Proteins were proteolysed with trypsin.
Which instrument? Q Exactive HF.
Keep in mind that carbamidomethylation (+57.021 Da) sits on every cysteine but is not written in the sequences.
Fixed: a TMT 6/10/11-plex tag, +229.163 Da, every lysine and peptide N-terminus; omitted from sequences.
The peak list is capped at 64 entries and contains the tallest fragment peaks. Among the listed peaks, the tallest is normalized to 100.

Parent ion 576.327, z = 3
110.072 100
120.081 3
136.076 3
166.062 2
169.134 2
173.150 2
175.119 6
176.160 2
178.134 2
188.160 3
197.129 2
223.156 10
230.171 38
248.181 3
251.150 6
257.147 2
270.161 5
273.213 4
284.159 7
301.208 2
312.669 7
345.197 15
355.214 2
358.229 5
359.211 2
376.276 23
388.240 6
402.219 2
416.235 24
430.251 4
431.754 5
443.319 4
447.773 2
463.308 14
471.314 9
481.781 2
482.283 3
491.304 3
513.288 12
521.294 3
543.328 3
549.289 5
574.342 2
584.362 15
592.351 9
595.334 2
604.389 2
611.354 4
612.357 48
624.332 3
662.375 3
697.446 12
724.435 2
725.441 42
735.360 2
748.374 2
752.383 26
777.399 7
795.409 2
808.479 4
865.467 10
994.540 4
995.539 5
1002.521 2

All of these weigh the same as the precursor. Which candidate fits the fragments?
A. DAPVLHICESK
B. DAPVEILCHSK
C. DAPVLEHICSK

Candidate A: DAPVLHICESK.

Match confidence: 99%
Interpreted peaks: immonium H (110.072), internal PV-CO (169.134), internal PV (197.129), y2-H2O 2+ (223.156), whole tag (230.171), internal LH (251.150), b1 (345.197), y1 (376.276), a2 (388.240), b2 (416.235), b6 2+ (431.754), y2 (463.308), b3 (513.288), y3-H2O (574.342), a4 (584.362), y3 (592.351), b4 (612.357), a5 (697.446), b5 (725.441), y4-NH3 (735.360), y4 (752.383), y5 (865.467), y6 (1002.521)